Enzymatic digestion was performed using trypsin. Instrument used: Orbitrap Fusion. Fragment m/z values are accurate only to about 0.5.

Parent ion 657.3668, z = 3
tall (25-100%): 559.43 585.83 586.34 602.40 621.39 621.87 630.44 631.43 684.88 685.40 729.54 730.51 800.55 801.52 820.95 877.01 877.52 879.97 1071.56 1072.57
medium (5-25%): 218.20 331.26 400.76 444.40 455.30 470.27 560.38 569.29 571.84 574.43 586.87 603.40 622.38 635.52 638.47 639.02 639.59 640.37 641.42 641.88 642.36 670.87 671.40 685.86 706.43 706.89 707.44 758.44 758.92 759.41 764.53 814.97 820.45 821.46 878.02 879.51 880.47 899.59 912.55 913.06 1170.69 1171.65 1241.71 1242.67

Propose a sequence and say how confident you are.
LVELFPEGGEVAVADLIAK 99%

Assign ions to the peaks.
218.20 y2, 331.26 y3, 400.76 y8 2+, 444.40 y4, 455.30 b4, 559.43 y5, 560.38 y5 isotope, 571.84 y12 2+, 574.43 a5, 585.83 b11 2+, 602.40 b5, 603.40 b5 isotope, 621.39 b12 2+, 630.44 y6, 631.43 y6 isotope, 670.87 b13 2+, 684.88 y14 2+, 706.43 b14 2+, 729.54 y7, 730.51 y7 isotope, 758.44 y15 2+, 800.55 y8, 801.52 y8 isotope, 814.97 y16 2+, 820.45 b16 2+, 877.01 b17 2+, 879.51 y17 2+, 899.59 y9, 912.55 b18 2+, 1071.56 b10, 1072.57 b10 isotope, 1170.69 b11, 1171.65 b11 isotope, 1241.71 b12, 1242.67 b12 isotope

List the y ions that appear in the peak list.
y2, y3, y4, y5, y6, y7, y8, y9, y12, y14, y15, y16 and y17.

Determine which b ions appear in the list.
b4, b5, b10, b11, b12, b13, b14, b16, b17 and b18.